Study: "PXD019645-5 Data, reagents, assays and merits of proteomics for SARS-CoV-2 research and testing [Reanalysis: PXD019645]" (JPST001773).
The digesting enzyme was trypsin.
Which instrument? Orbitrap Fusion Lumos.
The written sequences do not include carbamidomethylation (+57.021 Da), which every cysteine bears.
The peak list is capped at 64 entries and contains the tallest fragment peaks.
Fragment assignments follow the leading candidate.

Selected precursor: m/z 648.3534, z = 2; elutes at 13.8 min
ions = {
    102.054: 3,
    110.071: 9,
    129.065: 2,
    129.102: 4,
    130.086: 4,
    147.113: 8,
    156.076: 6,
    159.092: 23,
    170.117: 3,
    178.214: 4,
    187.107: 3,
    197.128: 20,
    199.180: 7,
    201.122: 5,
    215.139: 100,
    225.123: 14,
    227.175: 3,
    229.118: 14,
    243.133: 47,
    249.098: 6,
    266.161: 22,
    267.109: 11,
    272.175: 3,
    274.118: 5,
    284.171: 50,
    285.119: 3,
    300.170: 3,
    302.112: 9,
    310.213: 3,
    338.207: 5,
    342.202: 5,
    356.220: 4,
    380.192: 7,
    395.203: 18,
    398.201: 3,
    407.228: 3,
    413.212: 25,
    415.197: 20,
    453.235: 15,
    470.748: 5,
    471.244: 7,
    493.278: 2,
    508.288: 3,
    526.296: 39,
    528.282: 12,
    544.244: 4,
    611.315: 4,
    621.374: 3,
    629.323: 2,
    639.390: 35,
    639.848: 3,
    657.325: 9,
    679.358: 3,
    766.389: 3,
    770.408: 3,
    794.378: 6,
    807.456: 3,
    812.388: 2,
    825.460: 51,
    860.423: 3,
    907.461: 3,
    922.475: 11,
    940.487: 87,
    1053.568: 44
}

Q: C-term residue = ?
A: Residue: lysine (K).

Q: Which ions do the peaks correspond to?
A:
147.113	y1 +K
284.171	y2 +H
413.212	y3 +E
526.296	y4 +I
639.390	y5 +L
825.460	y6 +W
940.487	y7 +D
470.748	y7 2+
1053.568	y8 +I
243.133	b2 +EL
356.220	b3 +I
471.244	b4 +D
657.325	b5 +W
770.408	b6 +L
129.102	y1-H2O
130.086	y1-NH3
266.161	y2-H2O
395.203	y3-H2O
508.288	y4-H2O
621.374	y5-H2O
807.456	y6-H2O
922.475	y7-H2O
225.123	b2-H2O
338.207	b3-H2O
453.235	b4-H2O
102.054	a1
215.139	a2
639.848	precursor-NH3 2+
199.180	LI-CO internal
201.122	ID-CO internal
227.175	LI internal
229.118	ID internal
249.098	EH-H2O internal
267.109	EH internal
272.175	WL-CO internal
274.118	DW-CO internal
300.170	WL internal
302.112	DW internal
342.202	LID internal
380.192	IEH internal
415.197	IDW internal
493.278	LIEH internal
528.282	LIDW internal
110.071	immonium H
159.092	immonium W

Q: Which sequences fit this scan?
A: ELIDWLIEHK (confidence 99%)

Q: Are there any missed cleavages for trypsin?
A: No missed sites.

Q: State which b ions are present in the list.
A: b2, b3, b4, b5 and b6.

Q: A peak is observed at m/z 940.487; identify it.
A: m/z 940.487 is assigned as y7, that is, the last 7 residues (DWLIEHK), charge 1+.